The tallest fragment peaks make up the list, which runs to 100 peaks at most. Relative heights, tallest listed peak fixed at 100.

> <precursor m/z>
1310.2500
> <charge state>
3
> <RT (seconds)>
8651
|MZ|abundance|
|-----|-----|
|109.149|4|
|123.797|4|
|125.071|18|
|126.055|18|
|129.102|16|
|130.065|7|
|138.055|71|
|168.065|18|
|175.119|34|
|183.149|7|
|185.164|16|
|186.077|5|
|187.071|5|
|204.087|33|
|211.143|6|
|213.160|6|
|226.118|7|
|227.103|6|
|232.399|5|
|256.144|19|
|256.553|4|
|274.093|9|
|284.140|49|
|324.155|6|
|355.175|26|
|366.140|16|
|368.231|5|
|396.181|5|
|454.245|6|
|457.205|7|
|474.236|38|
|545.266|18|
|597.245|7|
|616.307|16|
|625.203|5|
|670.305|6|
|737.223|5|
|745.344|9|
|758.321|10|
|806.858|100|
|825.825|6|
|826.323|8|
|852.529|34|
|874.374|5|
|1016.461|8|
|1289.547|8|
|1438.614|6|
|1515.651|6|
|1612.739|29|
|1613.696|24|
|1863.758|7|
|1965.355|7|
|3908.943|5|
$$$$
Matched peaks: y_1 (175.119), y_4 (474.236), y_5 (545.266), y_6 (616.307), y_7 (745.344), y_8 (874.374), y_10 (1016.461), y_13 (1289.547), y_15 (1515.651), y_15++ (758.321), y_16 (1612.739), y_16++ (806.858), b_2 (213.160), b_17 (1863.758), y_4-NH3 (457.205), a_2 (185.164), int. PPE (324.155), int. PWA (355.175), int. VPWA (454.245)
Sequences that fit:
1) VIPLAQDHEDEN(deam)EEGGEVPWAPPEGSEAAEEAAPSDR [weak, 50%]
2) VIPLAQ(deam)DHEDENEEGGEVPWAPPEGSEAAEEAAPSDR [very weak, 30%]
3) VIPLAQDHEDENEEGGEVPWAPPEGSEAAEEAAPSDR via the M+1 peak [very weak, 5%]
Protein match: Kinesin-like protein KIF1C (KIF1C, O43896)
Location: 871-907
Species: Homo sapiens
Neutral mass: 3927.728 Da

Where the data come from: The biological source of the sample is Homo sapiens. Sample conditions: strain: HUVEC (primary human umbilical vein endothelial cells); material: endothelial cells; treatment: interleukin 1-beta; extract: cytoplasmic fraction; method: Q Exactive, data-dependent acquisition, label-free. The peptides result from digestion with trypsin. Ion dissociation was performed by HCD.